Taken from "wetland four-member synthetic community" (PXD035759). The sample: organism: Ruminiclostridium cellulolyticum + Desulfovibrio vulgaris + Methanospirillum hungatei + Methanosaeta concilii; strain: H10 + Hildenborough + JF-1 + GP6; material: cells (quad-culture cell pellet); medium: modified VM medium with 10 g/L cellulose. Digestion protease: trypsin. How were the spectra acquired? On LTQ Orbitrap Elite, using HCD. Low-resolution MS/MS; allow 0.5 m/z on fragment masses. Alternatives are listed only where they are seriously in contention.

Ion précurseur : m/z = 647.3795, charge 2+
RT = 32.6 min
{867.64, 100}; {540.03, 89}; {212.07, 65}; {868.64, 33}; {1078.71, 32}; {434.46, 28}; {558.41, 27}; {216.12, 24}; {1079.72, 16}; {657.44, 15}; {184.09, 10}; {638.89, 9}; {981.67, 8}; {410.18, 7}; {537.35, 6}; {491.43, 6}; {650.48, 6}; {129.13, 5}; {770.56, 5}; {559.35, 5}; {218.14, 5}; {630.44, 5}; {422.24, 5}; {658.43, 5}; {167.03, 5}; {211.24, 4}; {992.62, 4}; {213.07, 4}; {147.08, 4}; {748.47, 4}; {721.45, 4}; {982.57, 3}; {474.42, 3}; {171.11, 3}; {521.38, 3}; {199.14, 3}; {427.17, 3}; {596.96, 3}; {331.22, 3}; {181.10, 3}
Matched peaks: {"147.08": "y1 +K", "218.14": "y2 +A", "331.22": "y3 +I", "558.41": "y6 +GAV", "657.44": "y7 +V", "770.56": "y8 +L", "867.64": "y9 +P", "434.46": "y9++", "981.67": "y10 +N", "491.43": "y10++", "1078.71": "y11 +P", "540.03": "y11++", "596.96": "y12++ +N", "216.12": "b2 +TN", "427.17": "b4 +PN", "129.13": "y1-H2O", "199.14": "b2-NH3", "410.18": "b4-NH3", "559.35": "y6 13C", "658.43": "y7 13C", "868.64": "y9 13C", "982.57": "y10 13C", "1079.72": "y11 13C"}
Likeliest peptide: TNPNPLVGAVIAK - very high
Modified residues: none
Molecular formula: C58H100N16O17
Bond coverage: 10 of 12
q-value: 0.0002
Species: Ruminiclostridium cellulolyticum
Precursor neutral mass: 1292.744 Da
Residues whose order the peaks leave open: G8-V10